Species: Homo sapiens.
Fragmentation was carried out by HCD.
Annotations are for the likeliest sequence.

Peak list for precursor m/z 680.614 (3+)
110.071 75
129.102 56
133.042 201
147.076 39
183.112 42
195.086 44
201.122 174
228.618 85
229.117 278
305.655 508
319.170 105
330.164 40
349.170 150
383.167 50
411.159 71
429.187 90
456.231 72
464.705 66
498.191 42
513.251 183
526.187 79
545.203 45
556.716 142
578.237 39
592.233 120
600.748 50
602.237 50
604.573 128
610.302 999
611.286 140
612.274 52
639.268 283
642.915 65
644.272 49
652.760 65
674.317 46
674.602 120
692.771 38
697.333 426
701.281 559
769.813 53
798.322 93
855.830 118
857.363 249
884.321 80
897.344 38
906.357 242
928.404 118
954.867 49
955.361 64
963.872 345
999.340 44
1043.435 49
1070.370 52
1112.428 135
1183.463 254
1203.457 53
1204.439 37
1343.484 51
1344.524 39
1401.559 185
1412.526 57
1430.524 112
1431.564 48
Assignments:
* 319.170 = y3 +SGR
* 456.231 = y4 +H
* 228.618 = y4++
* 513.251 = y5 +G
* 610.302 = y6 +P
* 305.655 = y6++
* 697.333 = y7 +S
* 349.170 = y7++
* 857.363 = y8 +C[+57.0215]
* 429.187 = y8++
* 928.404 = y9 +A
* 464.705 = y9++
* 1043.435 = y10 +D
* 1203.457 = y11 +C[+57.0215]
* 602.237 = y11++
* 652.760 = y12++ +T
* 1401.559 = y13 +P
* 701.281 = y13++
* 769.813 = y14++ +H
* 798.322 = y15++ +G
* 855.830 = y16++ +D
* 906.357 = y17++ +T
* 604.573 = y17+++
* 963.872 = y18++ +D
* 642.915 = y18+++
* 229.117 = b2 +LD
* 330.164 = b3 +T
* 639.268 = b6 +DGH
* 1112.428 = b10
* 556.716 = b10++
* 1183.463 = b11 +A
* 592.233 = b11++
* 1343.484 = b12 +C[+57.0215]
* 1430.524 = b13 +S
* 692.771 = y13-NH3++
* 897.344 = y17-H2O++
* 954.867 = y18-H2O++
* 955.361 = y18-NH3++
* 1412.526 = b13-H2O
* 201.122 = a2
* 674.602 = precursor-H2O+++
* 195.086 = internal GH
* 411.159 = internal TDGH
* 545.203 = internal PTC[+57.0215]DA
* 110.071 = H immonium
* 133.042 = C(cam) immonium
Peptide: LDTDGHPTC[+57.0215]DAC[+57.0215]SPGHSGR
Assignment confidence: confident, 99%
Modified residues: carbamidomethylation on C9 and carbamidomethylation on C12
Molecular formula: C79H122N28O32S2
Monoisotopic mass: 2038.8221 Da
Share of listed intensity explained: 88%
Organism: Homo sapiens
Measured neutral mass: 2038.820 Da
Order not fixed by the main ion series: S17-R19